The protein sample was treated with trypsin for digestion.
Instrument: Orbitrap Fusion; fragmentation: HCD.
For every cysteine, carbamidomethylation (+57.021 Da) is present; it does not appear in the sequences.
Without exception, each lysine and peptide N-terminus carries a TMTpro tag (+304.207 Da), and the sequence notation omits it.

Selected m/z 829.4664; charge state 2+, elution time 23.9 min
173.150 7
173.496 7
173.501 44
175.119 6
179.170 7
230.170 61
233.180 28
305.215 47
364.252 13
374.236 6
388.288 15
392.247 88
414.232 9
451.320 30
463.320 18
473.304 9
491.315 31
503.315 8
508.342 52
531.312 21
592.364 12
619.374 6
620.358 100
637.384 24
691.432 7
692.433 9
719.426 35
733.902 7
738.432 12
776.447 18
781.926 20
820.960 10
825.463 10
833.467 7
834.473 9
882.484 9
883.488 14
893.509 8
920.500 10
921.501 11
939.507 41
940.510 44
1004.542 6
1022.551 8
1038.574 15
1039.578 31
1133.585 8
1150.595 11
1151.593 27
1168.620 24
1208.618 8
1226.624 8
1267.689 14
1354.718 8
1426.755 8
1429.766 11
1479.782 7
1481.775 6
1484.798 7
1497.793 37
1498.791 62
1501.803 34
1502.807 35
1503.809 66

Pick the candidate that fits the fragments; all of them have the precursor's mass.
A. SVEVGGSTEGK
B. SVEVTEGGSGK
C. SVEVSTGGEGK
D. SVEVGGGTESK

A; SVEVGGSTEGK.

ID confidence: secure
Fragment assignments: {"tag ion": 305.22, "a1+": 364.25, "b1+": 392.25, "y1+": 451.32, "a2+": 463.32, "b2-H2O+": 473.30, "b2+": 491.32, "y2+": 508.34, "a3+": 592.36, "y3-H2O+": 619.37, "b3+": 620.36, "y3+": 637.38, "a4+": 691.43, "b4+": 719.43, "y4+": 738.43, "b5+": 776.45, "parent-NH3++": 820.96, "y5+": 825.46, "b6+": 833.47, "y6+": 882.48, "b7+": 920.50, "y7-H2O+": 921.50, "y7+": 939.51, "y7+ isotope": 940.51, "y8+": 1038.57, "b9+": 1150.60}